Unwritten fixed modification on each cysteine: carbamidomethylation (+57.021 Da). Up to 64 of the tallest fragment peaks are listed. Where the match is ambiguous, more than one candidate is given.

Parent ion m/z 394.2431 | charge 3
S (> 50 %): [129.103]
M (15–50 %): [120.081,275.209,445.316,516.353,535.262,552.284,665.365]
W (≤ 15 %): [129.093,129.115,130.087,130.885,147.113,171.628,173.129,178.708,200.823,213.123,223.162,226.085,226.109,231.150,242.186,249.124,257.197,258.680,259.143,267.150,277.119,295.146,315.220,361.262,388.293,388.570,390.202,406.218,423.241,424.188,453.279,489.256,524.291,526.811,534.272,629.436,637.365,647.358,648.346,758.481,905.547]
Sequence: KFFELAGLKK (confidence 99%)
Monoisotopic mass: 1179.7016 Da
Error: +5.0 ppm
Share of listed intensity explained: 90%
Cleavages seen: 9 of 9
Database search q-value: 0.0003
Species: Pogona vitticeps
Neutral mass: 1179.707 Da
Residues the ladder does not order: none
Ions assigned:
ion	m/z
Imm-F	120.081
y1-H2O+	129.103
y1-NH3+	130.087
y1+	147.113
y4++	223.162
internal LK	242.186
internal FE-CO	249.124
y2-H2O+	257.197
y5++	258.680
b2-NH3+	259.143
internal FF-CO	267.150
y2+	275.209
internal FE	277.119
internal FF	295.146
y6++	315.220
y3+	388.293
p-NH3+++	388.570
internal FEL	390.202
b3-NH3+	406.218
b3+	423.241
internal FFE	424.188
y4+	445.316
y8++	453.279
y5+	516.353
a4+	524.291
y9++	526.811
b4-H2O+	534.272
b4-NH3+	535.262
b4+	552.284
y6+	629.436
b5-H2O+	647.358
b5-NH3+	648.346
b5+	665.365
y7+	758.481
y8+	905.547

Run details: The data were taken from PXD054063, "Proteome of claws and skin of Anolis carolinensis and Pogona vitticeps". The study covers Anolis carolinensis and Pogona vitticeps. Sample details: material: back skin. The proteins underwent trypsin digestion. Tandem mass spectra were obtained on Orbitrap Exploris 480 by means of HCD fragmentation.